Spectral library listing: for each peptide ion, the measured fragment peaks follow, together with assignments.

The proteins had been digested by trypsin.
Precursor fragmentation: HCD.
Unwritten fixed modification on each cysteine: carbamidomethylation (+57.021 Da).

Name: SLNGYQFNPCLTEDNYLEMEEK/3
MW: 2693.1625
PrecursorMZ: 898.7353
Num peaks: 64
197.1289 42
201.0877 26
201.1243 50 b2+
203.1026 24 y3++
212.1038 22
215.1398 59
229.1180 23
243.1355 39
258.0909 72
258.1459 38 y2-H2O+
261.0938 22
262.1190 22
276.1595 25 y2+
292.1295 31
298.1419 25 b3-NH3+
302.1364 26
314.1750 23
327.1663 21
332.1616 27
345.2233 28
371.1751 33 PCL internal
387.1877 24 y3-H2O+
405.2039 27 y3+
415.2162 27
456.2580 24
488.2848 27
500.2206 24
535.2540 23 b5+
536.2428 100 y4+
583.2510 22
628.3448 27
646.2978 27
647.2726 29 y5-H2O+
665.2847 45 y5+
713.3538 23
718.3354 28
778.3658 79 y6+
863.3850 39
877.4030 31
904.4245 37
908.4014 39
927.9230 41
941.4332 46 y7+
1040.4904 28
1042.4712 26
1048.4867 32
1055.4773 54 y8+
1063.4749 31
1072.4883 31
1084.5171 27
1140.5308 33
1151.5471 34
1170.5067 60 y9+
1191.5869 28
1209.5597 52
1244.6113 40
1280.5985 37
1299.5569 57 y10+
1379.6554 33
1384.6094 33
1400.5962 63 y11+
1401.5817 44
2503.6716 30
2690.1008 27
Assignment confidence: confident, 99%

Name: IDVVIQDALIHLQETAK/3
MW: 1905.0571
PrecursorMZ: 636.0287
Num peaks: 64
136.0759 62
147.1130 23 y1+
157.1340 13
171.1493 19
175.1193 36
183.1135 18
185.1652 26
187.1082 16
187.1449 11
197.1286 11
199.1446 17
201.1237 36 a2+
209.1400 30
213.1597 18
215.1024 20
217.0828 13
218.1509 11 y2+
219.0803 12
223.1081 18
229.1187 77 b2+
237.1351 46
242.1507 17
244.0931 14
251.1491 14
288.2032 19
314.1714 23 DVV internal
315.1309 14 QDA internal
319.1984 12 y3+
328.1878 56 b3+
332.2089 23
350.2202 30
357.1753 14 IQD internal
359.2397 32
372.7421 18
427.2552 11 b4+
428.2168 14 IQDA internal
442.2778 14
449.2878 61
488.2850 32
541.3020 11
548.3561 100
559.3228 74
576.2969 15 y5+
661.4382 37
674.8651 16 y12-H2O++
675.3600 30 y12-NH3++
683.8708 12 y12++
684.3683 15 y12++ isotope
689.3850 28 y6+
722.3824 62
740.4137 33 y13++
741.4026 14
750.9396 12
790.4498 13
809.4187 59 y7-NH3+
826.4442 63 y7+
877.5178 39
896.4472 80
939.5259 34 y8+
1027.4929 13
1052.6044 11 y9+
1123.6476 17 y10+
1142.5312 15
1238.6816 27 y11+
Assignment confidence: confident, 99%

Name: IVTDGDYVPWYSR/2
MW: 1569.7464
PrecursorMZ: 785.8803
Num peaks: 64
110.0716 11
120.0814 29
129.1024 14
130.0866 8
133.0433 5
136.0759 36 Y immonium
141.1022 6
147.1133 16
157.0974 10
167.0819 7
171.0771 5
171.1136 5
173.1282 7 VT-CO internal
175.1196 19 y1+
183.1131 8 VT-H2O internal
183.1501 6
185.0925 10
185.1294 6
185.1652 62 a2+
187.1446 29
189.0876 7
191.1181 7
200.1398 15
201.1238 11 VT internal
211.1454 8
212.1028 5
213.1600 38 b2+
215.1396 12
216.0981 5
228.1348 22
229.1184 6
230.1139 6
237.1231 7
238.1203 6
240.1348 6
244.0943 6
262.1526 7 y2+
265.1183 5
284.1407 7 PW internal
299.1732 11
313.1510 5
314.2078 9 b3+
371.1208 6
389.1313 13 TDGD internal
493.2423 5
651.2637 6
691.3192 9 y5-NH3+
707.3120 8
708.3479 100 y5+
807.4171 19 y6+
872.4217 6
970.4808 30 y7+
1043.4792 9
1044.4814 11
1057.5210 9
1085.5103 8 y8+
1112.6427 7
1125.5530 6
1142.5293 27 y9+
1200.5771 7
1257.5612 18 y10+
1271.6158 9
1356.6346 6
1358.6063 62 y11+
Assignment confidence: confident, 99%

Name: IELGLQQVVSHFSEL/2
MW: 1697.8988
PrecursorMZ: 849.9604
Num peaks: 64
120.0812 27 F immonium
129.1022 7
136.0760 25
143.1182 14
159.0918 14
171.1133 10
175.1194 15
197.1288 14
201.1239 9
215.1394 59 a2+
216.0990 12
217.0825 8
223.1086 10
225.0987 10
228.1350 10
242.1499 10
243.1344 100 b2+
246.0905 9
251.1031 9
258.1081 8
274.1226 12
284.1974 9 LGL internal
285.1346 7
299.1715 8 GLQ internal
300.1570 15 ELG internal
302.1133 8
372.1670 10 SHF internal
385.2439 10 a4+
413.2398 19 b4+
437.1864 13
445.2519 23
476.2697 9
541.3094 8
552.2092 10
607.2943 8
632.3089 21 y5+
633.2955 9
649.2477 8
650.3383 8
657.3323 19
714.3553 44
715.3495 17
716.3626 8
719.3375 25 y6+
720.3499 16
737.3691 11
808.4070 22
818.4067 15 y7+
827.4355 41
879.4409 16
917.4716 13 y8+
980.4850 17
996.5024 8
1028.5098 11 y9-NH3+
1045.5254 10 y9+
1051.5222 11
1156.5760 16 y10-NH3+
1174.5950 8
1325.6647 9
1326.6902 11
1343.6954 15 y12+
1344.7137 18
1456.7722 10 y13+
1457.7842 10 y13+ isotope
Assignment confidence: confident, 99%

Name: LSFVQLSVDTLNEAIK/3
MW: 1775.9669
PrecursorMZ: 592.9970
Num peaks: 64
129.1025 25 y1-H2O+
130.0864 25 y1-NH3+
136.0760 48
147.1128 50 y1+
159.1133 22
173.1289 43 a2+
175.1192 18
187.1087 16
187.1445 26
201.1243 34 b2+
215.1393 24
217.0822 13
219.1493 28
225.1233 15
228.1347 47
235.1087 16
239.0956 17
242.1500 25
243.1335 25
244.0929 30
251.1022 14
260.1974 19 y2+
285.0093 43
288.2038 18
294.1464 11
299.0631 15
312.1541 11
315.1302 45 NEA internal
326.1704 12
329.1816 17 QLS internal
330.1832 51 b3-H2O+
331.2337 23 y3+
334.1751 15 SFV internal
348.1911 18 b3+
355.0708 81
357.1764 16 LNE internal
360.2284 13
375.2050 18 FVQ internal
419.2654 18 a4+
444.2245 14
447.2623 18 b4+
461.2838 11
462.2380 15 SFVQ internal
474.2860 16
488.2909 11 FVQL internal
557.3059 28 b5-H2O+
573.2461 15
574.3230 64 y5+
606.7790 14
628.3047 11
659.3779 24
687.4022 50 y6+
716.4076 16
721.3547 11
725.3402 13
728.0980 12
773.4153 22
788.4539 41 y7+
885.4514 15
886.4754 12
903.4799 100 y8+
1002.5491 17 y9+
1089.5873 12 y10+
1382.7490 13
Assignment confidence: confident, 99%